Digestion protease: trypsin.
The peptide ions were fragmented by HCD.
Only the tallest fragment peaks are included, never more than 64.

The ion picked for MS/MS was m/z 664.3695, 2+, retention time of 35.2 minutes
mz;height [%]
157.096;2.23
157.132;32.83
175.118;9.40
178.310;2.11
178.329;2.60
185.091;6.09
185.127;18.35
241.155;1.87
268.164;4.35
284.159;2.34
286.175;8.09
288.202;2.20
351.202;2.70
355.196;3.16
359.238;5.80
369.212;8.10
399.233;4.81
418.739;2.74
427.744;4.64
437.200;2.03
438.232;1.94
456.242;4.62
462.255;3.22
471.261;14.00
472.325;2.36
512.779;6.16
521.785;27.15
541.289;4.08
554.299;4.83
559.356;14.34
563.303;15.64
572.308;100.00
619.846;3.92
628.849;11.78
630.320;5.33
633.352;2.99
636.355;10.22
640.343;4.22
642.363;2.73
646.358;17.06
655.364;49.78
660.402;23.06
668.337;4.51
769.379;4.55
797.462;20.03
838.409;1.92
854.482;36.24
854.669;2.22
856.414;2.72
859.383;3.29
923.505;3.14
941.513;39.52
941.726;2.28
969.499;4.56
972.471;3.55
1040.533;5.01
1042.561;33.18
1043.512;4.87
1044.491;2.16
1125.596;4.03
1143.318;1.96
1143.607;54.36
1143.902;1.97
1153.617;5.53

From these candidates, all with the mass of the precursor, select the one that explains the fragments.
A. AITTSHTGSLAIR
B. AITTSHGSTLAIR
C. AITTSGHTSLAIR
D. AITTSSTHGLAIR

Answer: C, AITTSGHTSLAIR.

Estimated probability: 99%
Annotated peaks: 157.132 a2, 175.118 y1, 185.127 b2, 268.164 b3-H2O, 286.175 b3, 288.202 y2, 359.238 y3, 369.212 b4-H2O, 399.233 y7²⁺, 418.739 y8-H2O²⁺, 427.744 y8²⁺, 456.242 b5-H2O, 462.255 y9-H2O²⁺, 471.261 y9²⁺, 472.325 y4, 512.779 y10-H2O²⁺, 521.785 y10²⁺, 559.356 y5, 563.303 y11-H2O²⁺, 572.308 y11²⁺, 619.846 y12-H2O²⁺, 628.849 y12²⁺, 640.343 a7, 655.364 p-H2O²⁺, 660.402 y6, 668.337 b7, 769.379 b8, 797.462 y7, 838.409 b9-H2O, 854.482 y8, 856.414 b9, 923.505 y9-H2O, 941.513 y9, 969.499 b10, 1040.533 b11, 1042.561 y10, 1125.596 y11-H2O, 1143.607 y11, 1153.617 b12
Further peaks fit a co-eluting peptide: SPVAINDPTEQR (2+), giving 185.091 b2, 284.159 b3, 355.196 b4, 630.320 y5, 859.383 y7, 972.471 y8, 1043.512 y9